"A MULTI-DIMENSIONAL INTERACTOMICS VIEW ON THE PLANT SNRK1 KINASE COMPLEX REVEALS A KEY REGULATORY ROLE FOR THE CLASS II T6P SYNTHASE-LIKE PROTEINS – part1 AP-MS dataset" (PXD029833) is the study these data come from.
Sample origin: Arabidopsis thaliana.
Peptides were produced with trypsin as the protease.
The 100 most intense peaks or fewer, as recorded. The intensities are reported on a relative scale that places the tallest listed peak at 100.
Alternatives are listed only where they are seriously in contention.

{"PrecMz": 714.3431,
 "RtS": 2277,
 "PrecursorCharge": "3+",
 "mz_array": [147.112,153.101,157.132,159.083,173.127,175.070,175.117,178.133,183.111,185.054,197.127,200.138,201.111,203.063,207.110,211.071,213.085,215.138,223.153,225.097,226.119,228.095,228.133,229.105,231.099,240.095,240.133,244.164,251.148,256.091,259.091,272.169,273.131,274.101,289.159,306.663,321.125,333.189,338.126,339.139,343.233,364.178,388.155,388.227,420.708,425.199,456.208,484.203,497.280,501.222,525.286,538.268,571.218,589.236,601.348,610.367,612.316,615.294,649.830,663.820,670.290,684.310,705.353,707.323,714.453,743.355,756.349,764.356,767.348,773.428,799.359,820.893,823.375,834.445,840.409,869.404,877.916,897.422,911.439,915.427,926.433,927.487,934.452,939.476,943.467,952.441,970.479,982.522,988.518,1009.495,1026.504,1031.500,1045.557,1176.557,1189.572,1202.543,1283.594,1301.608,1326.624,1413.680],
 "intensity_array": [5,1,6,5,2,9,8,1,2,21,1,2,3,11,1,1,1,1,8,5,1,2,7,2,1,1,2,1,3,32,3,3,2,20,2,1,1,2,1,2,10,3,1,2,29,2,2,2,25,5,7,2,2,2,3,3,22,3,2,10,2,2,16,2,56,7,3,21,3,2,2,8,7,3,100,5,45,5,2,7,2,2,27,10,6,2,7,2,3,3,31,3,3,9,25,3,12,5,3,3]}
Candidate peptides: {"DSALNINSHYSVPMSHVNR": 0.99}
Precursor mass error: -2.1 ppm
Cleavages seen: 17 of 18
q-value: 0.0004
Neutral mass: 2140.007 Da
Assigned peaks: {"175.070": "a2+", "175.117": "y1+", "185.054": "b2-H2O+", "197.127": "int. VP", "200.138": "int. LN-CO", "203.063": "b2+", "225.097": "int. SH", "228.133": "int. LN", "256.091": "b3-H2O+", "274.101": "b3+", "289.159": "y2+", "306.663": "y5++", "339.139": "int. NSH", "388.155": "int. SHY", "388.227": "y3+", "420.708": "y7++", "484.203": "b5-NH3+", "501.222": "b5+", "525.286": "y4+", "612.316": "y5+", "663.820": "y11++", "707.323": "y12++", "743.355": "y6+", "756.349": "b14-H2O++", "764.356": "y13++", "820.893": "y14++", "823.375": "y7-NH3+", "840.409": "y7+", "869.404": "y15-NH3++", "877.916": "y15++", "934.452": "y16++", "939.476": "y8+", "952.441": "b9+", "1009.495": "y9-NH3+", "1026.504": "y9+", "1189.572": "y10+", "1202.543": "b11+", "1283.594": "b12-H2O+", "1301.608": "b12+", "1326.624": "y11+", "1413.680": "y12+"}